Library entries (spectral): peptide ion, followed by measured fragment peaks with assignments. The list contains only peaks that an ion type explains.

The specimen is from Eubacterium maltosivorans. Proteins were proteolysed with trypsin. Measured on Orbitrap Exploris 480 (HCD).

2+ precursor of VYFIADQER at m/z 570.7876
> 120.081: 207 F immonium
> 136.075: 454 Y immonium
> 235.144: 589 a2
> 263.139: 492 b2
> 618.284: 682 y5
> 731.368: 590 y6
> 878.436: 1000 y7
> 1041.495: 169 y8
Confidence: confident

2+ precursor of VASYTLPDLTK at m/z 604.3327
> 129.103: 68 y1-H2O
> 136.076: 174 Y immonium
> 143.118: 594 a2
> 147.114: 47 y1
> 159.078: 50 internal-AS
> 171.113: 587 b2
> 223.108: 307 internal-SY-CO
> 240.134: 125 b3-H2O
> 248.160: 54 y2
> 251.102: 91 internal-SY
> 258.145: 134 b3
> 352.149: 97 internal-SYT
> 361.246: 116 y3
> 510.272: 157 y9-H2O++
> 545.789: 63 y10-H2O++
> 546.287: 63 y10-NH3++
> 573.324: 1000 y5
> 686.411: 342 y6
> 787.458: 540 y7
> 950.523: 200 y8
> 1037.553: 550 y9
> 1108.577: 248 y10
Confidence: confident